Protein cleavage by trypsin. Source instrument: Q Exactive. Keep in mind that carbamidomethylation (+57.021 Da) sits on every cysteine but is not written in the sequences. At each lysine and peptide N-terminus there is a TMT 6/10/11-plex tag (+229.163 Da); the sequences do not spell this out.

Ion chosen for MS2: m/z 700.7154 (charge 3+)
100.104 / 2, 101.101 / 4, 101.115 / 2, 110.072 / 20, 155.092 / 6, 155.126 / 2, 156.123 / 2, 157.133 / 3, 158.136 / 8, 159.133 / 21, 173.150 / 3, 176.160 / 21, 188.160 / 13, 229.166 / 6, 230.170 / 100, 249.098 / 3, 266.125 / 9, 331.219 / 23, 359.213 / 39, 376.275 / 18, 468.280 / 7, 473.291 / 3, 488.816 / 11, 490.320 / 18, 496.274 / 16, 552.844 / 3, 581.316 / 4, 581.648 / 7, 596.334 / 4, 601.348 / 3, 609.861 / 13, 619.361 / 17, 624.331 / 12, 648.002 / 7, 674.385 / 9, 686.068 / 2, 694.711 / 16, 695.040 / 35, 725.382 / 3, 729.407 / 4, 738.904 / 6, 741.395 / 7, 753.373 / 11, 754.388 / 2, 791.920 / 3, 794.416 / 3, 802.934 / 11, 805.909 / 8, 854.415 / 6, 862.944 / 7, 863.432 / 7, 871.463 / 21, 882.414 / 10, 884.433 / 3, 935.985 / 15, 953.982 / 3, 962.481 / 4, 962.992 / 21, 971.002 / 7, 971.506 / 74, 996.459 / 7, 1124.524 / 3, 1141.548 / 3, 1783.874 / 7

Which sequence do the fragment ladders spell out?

Precursor neutral mass is 2099.124 Da (m/z 700.7154, charge state 3+).

y series read C-terminus first; origin at water plus a proton (19.018):
y1 376.275: +357.257 = K(+229.16)
y2 490.320: +114.045 = N
y3 619.361: +129.041 = E
Taking the last y ion from MH+ leaves 1480.77 = a gap (residues unknown)

b ions read from the N-terminal end; the starting point is a proton (1.007):
b1 359.213: +358.206 = E with the terminal +229.16
b2 496.274: +137.061 = H
b3 624.331: +128.057 = Q
b4 753.373: +129.042 = E
b5 882.414: +129.041 = E
b6 996.459: +114.045 = N
b7 1124.524: +128.065 = Q

Joining the ladders at b 1124.524 and y 619.361: 357.25 = K(+229.16)

Matched peptide: EHQEENQKENK. Calculated mass: 2099.122 Da.

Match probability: 0.99
Ions assigned:
376.275 → y1
490.320 → y2
619.361 → y3
488.816 → y4++
552.844 → y5++
609.861 → y6++
674.385 → y7++
738.904 → y8++
802.934 → y9++
871.463 → y10++
581.316 → y10+++
359.213 → b1
496.274 → b2
624.331 → b3
753.373 → b4
882.414 → b5
996.459 → b6
1124.524 → b7
741.395 → b8++
805.909 → b9++
862.944 → b10++
473.291 → y2-NH3
601.348 → y3-H2O
794.416 → y9-NH3++
854.415 → b10-NH3++
331.219 → a1
468.280 → a2
596.334 → a3
725.382 → a4
694.711 → precursor-H2O+++
695.040 → precursor-NH3+++
266.125 → int(HQ)
729.407 → int(ENQK)
110.072 → Imm-H
230.170 → tag ion
581.648 → y10+++ isotope